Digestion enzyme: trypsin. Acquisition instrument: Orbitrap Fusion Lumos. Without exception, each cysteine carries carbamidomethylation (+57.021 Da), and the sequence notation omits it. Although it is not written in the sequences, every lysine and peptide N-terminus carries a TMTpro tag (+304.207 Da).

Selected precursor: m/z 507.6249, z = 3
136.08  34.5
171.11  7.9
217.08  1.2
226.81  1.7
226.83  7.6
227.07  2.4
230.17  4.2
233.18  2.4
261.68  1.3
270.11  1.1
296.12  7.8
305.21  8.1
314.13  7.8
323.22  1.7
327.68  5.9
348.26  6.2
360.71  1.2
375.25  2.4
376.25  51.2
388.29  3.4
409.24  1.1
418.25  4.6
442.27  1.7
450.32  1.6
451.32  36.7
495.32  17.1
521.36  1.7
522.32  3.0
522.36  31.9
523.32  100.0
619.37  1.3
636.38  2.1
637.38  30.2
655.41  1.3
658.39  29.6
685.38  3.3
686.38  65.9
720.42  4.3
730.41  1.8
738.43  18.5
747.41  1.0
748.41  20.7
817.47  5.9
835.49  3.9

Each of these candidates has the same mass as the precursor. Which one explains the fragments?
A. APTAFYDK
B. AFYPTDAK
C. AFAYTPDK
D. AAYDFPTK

Which one? B, AFYPTDAK.

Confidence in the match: 99%
Peak annotations: {"136.08": "immonium Y", "217.08": "int(TD)", "261.68": "y2^2+", "296.12": "int(PTD-H2O)", "305.21": "tag ion", "314.13": "int(PTD)", "348.26": "a1", "360.71": "y4-H2O^2+", "376.25": "b1", "409.24": "y5-H2O^2+", "418.25": "y5^2+", "451.32": "y1", "495.32": "a2", "522.36": "y2", "523.32": "b2", "619.37": "y3-H2O", "637.38": "y3", "658.39": "a3", "686.38": "b3", "720.42": "y4-H2O", "738.43": "y4", "817.47": "y5-H2O", "835.49": "y5"}